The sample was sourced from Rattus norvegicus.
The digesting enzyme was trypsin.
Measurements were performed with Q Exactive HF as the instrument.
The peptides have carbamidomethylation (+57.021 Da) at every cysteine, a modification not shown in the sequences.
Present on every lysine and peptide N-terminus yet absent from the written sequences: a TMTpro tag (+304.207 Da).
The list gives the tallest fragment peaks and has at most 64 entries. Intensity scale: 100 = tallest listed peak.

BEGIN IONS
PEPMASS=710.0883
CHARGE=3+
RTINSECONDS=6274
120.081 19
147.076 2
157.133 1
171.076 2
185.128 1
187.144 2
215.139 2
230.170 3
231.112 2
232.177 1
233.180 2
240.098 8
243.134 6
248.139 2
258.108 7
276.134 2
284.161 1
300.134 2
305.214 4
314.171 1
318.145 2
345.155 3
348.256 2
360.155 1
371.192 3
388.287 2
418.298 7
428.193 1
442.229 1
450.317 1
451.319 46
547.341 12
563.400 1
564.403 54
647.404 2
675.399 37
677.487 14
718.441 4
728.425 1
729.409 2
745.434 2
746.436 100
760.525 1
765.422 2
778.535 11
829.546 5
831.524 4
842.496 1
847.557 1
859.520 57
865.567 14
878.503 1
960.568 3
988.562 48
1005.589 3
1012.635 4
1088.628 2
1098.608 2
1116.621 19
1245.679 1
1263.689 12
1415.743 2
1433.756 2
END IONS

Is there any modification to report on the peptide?
Modifications to report: none.

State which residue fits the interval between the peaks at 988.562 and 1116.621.
A difference of 128.059 is observed; it matches glutamine (Q), residue mass 128.059.

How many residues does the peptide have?
Number of residues: 13.

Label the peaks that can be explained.
451.319 -> y1 +K, 564.403 -> y2 +L, 677.487 -> y3 +L, 778.535 -> y4 +T, 865.567 -> y5 +S, 1012.635 -> y6 +F, 418.298 -> b1 +L, 547.341 -> b2 +E, 675.399 -> b3 +Q, 746.436 -> b4 +A, 859.520 -> b5 +L, 988.562 -> b6 +E, 1116.621 -> b7 +Q, 1263.689 -> b8 +F, 760.525 -> y4-H2O, 847.557 -> y5-H2O, 728.425 -> b4-H2O, 729.409 -> b4-NH3, 842.496 -> b5-NH3, 1098.608 -> b7-H2O, 1245.679 -> b8-H2O, 1433.756 -> b10-H2O, 647.404 -> a3, 718.441 -> a4, 831.524 -> a5, 960.568 -> a6, 1088.628 -> a7, 157.133 -> AL-CO internal, 185.128 -> AL internal, 187.144 -> TL-CO internal, 215.139 -> TL internal, 240.098 -> EQ-H2O internal, 243.134 -> LE internal, 248.139 -> QF-CO internal, 258.108 -> EQ internal, 276.134 -> QF internal, 314.171 -> ALE internal, 371.192 -> LEQ internal, 442.229 -> EQAL internal, 120.081 -> F immonium, 305.214 -> tag ion

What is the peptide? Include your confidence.
LEQALEQFSTLLK 0.99

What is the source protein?
Spectrin repeat containing nuclear envelope protein 1 (Syne1, A0ABK0LEP2), residues 2953 to 2965.

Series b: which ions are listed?
b1, b2, b3, b4, b5, b6, b7 and b8.